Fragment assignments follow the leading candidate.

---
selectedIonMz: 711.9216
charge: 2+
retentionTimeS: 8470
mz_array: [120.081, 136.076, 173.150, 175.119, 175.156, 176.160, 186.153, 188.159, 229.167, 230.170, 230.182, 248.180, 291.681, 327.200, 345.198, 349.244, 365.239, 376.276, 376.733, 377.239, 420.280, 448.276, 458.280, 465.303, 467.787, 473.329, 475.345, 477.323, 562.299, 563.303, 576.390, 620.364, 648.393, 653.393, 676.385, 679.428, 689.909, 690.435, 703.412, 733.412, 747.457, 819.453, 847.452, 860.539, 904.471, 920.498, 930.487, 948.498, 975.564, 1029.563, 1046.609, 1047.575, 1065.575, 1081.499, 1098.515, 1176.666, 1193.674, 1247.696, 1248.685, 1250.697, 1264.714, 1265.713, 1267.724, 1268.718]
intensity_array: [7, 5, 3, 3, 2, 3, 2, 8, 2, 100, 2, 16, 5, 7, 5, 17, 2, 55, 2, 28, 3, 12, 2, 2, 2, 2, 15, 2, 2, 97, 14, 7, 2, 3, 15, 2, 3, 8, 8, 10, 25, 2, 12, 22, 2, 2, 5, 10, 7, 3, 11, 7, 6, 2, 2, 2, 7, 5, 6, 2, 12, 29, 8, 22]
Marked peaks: imm F = 120.081 | cleaved tag = 230.170 | a1 = 349.244 | y1 = 376.276 | b1 = 377.239 | a2 = 420.280 | b2 = 448.276 | y2 = 475.345 | b3 = 563.303 | y3 = 576.390 | a4 = 648.393 | b4 = 676.385 | y4 = 690.435 | p-17(2+) = 703.412 | b5 = 733.412 | y5 = 747.457 | a6 = 819.453 | b6 = 847.452 | y6 = 860.539 | a7 = 920.498 | b7-18 = 930.487 | b7 = 948.498 | y7 = 975.564 | b8-18 = 1029.563 | y8 = 1046.609 | b8 = 1047.575
Best candidate: [+229.1629]-FADIGNTVK[+229.1629]
Match confidence: very strong, 99%
Modifications: a TMT 6/10/11-plex tag on the N-terminus and a TMT 6/10/11-plex tag on K9 | Elemental formula: C59[13C]8H109N13[15N]2O18 | Calculated monoisotopic mass: 1421.8284 Da | Precursor mass error: +0.2 ppm | Backbone bonds with an ion: 8 of 8 | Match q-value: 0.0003 | Source protein: Uridine 5'-monophosphate synthase (UMPS, P11172) | Position in protein: 315-323 | Protein's organism: Homo sapiens | Stretches of unproven order: none

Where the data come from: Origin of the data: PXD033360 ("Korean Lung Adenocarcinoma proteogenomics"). This one is from Homo sapiens. Sample conditions: material: lung tissue; clinical group: never-smoker lung adenocarcinoma without EGFR or ALK alteration; extract: tryptic peptides, high-pH reversed-phase fraction, global proteome; fraction: 11. The sample was digested using trypsin. Spectra from Q Exactive, fragmentation method HCD.